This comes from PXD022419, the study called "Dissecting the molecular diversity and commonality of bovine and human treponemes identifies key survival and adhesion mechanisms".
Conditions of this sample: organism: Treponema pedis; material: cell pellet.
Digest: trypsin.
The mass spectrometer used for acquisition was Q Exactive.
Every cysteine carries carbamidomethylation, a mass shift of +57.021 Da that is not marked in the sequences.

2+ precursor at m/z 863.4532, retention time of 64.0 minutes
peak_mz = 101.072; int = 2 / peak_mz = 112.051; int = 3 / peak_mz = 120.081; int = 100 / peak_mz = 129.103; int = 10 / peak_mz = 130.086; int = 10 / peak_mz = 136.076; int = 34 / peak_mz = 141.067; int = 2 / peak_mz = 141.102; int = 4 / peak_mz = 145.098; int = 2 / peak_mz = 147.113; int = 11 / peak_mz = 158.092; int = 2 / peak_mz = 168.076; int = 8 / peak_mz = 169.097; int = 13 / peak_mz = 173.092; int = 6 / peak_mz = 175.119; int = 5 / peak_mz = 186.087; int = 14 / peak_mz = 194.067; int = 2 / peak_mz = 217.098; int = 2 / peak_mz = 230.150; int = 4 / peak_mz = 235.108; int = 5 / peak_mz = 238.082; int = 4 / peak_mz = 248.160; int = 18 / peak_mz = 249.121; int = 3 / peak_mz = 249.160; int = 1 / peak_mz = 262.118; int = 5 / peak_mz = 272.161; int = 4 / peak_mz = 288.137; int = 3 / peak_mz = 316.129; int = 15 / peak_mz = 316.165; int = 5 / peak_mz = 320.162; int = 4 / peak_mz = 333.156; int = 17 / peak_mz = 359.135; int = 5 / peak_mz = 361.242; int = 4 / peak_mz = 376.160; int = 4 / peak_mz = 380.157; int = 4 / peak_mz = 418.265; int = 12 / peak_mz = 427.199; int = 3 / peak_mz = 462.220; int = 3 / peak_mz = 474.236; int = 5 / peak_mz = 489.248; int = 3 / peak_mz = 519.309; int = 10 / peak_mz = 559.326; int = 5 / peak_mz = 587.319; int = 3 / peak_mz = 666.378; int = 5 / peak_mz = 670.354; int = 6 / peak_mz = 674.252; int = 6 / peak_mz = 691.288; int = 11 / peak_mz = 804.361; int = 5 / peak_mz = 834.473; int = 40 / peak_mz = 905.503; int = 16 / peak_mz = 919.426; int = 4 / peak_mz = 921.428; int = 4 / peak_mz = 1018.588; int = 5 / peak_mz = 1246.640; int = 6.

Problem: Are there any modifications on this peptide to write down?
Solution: None to report.

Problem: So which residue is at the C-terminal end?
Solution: Lysine, written K.

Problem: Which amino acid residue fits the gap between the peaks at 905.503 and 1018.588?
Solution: Between the peaks lies a gap of 113.085, matching leucine or isoleucine (L/I), for which the residue mass is 113.084.

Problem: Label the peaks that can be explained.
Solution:
* 147.113 = y1 +K
* 248.160 = y2 +T
* 361.242 = y3 +I
* 418.265 = y4 +G
* 519.309 = y5 +T
* 666.378 = y6 +F
* 834.473 = y8 +PA
* 905.503 = y9 +A
* 1018.588 = y10 +L
* 186.087 = b2 +QG
* 333.156 = b3 +F
* 129.103 = y1-H2O
* 130.086 = y1-NH3
* 230.150 = y2-H2O
* 168.076 = b2-H2O
* 316.129 = b3-NH3
* 462.220 = b4-H2O
* 691.288 = b6-NH3
* 804.361 = b7-NH3
* 101.072 = a1
* 158.092 = a2
* 141.102 = internal-AP-CO
* 169.097 = internal-AP
* 249.121 = internal-FT
* 262.118 = internal-FN
* 272.161 = internal-TGI
* 316.165 = internal-PAF
* 320.162 = internal-AFT
* 376.160 = internal-FNN
* 474.236 = internal-PAFTG
* 489.248 = internal-FNNL
* 587.319 = internal-PAFTGI
* 120.081 = imm(F)

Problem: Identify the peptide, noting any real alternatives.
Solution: QGFFNNLAPAFTGITK
Probability: 0.99

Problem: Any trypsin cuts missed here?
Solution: No missed cleavages.

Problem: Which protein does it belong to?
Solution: ATPase AAA (TPE_1947, S6A4G5, Treponema pedis), residues 376 to 391.

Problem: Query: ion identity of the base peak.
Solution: At m/z 120.081: imm(F), corresponding to the immonium ion of phenylalanine.